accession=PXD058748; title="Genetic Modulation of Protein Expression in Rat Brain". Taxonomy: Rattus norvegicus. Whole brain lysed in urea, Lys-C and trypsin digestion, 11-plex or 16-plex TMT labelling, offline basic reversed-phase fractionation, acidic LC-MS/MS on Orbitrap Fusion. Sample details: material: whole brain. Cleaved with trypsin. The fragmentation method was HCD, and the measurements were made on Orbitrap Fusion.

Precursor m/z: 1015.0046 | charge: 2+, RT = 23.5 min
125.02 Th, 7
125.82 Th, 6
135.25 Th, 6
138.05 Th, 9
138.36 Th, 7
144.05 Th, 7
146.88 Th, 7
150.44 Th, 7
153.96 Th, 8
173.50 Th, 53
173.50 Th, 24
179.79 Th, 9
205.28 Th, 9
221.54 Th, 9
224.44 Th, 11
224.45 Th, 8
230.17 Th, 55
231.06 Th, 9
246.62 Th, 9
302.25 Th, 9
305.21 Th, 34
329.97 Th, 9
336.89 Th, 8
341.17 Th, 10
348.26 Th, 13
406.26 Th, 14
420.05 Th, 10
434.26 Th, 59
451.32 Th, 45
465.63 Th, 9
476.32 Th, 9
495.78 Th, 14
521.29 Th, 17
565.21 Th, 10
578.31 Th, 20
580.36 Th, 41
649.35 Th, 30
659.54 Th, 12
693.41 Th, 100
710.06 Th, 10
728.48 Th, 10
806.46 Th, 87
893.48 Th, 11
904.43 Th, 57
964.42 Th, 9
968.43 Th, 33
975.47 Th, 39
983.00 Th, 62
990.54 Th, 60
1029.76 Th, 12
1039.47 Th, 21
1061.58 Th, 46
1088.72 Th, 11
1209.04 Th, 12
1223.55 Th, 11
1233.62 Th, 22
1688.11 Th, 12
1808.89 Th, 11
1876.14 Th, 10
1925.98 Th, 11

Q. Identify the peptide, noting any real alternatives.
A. [TMTpro]-ESGAM[Oxidation]GDAPSPEEK[TMTpro]
Confidence: firm, 99%
Not ruled out: nothing close

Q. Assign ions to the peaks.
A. 806.46 y4, 983.00 precursor-CH4SO(2+), 990.54 y6, 434.26 b1, 904.43 b7-CH4SO, 1061.58 y7, 451.32 y1, 580.36 y2, 975.47 b8-CH4SO, 305.21 cleaved tag, 968.43 b7, 649.35 b4, 1233.62 y9, 1039.47 b8, 578.31 b3, 521.29 b2, 406.26 a1, 893.48 y5, 1223.55 b10

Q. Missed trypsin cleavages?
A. No, none.

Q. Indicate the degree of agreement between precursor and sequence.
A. That is an error of -1.0 ppm, since the calculated m/z is 1015.0056.

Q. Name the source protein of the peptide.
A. Tyrosine--tRNA ligase (Yars1, A0ABK0LT71), residues 33 to 46.

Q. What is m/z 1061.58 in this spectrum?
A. m/z 1061.58: y7, the last 7 residues (APSPEEK), charge 1+.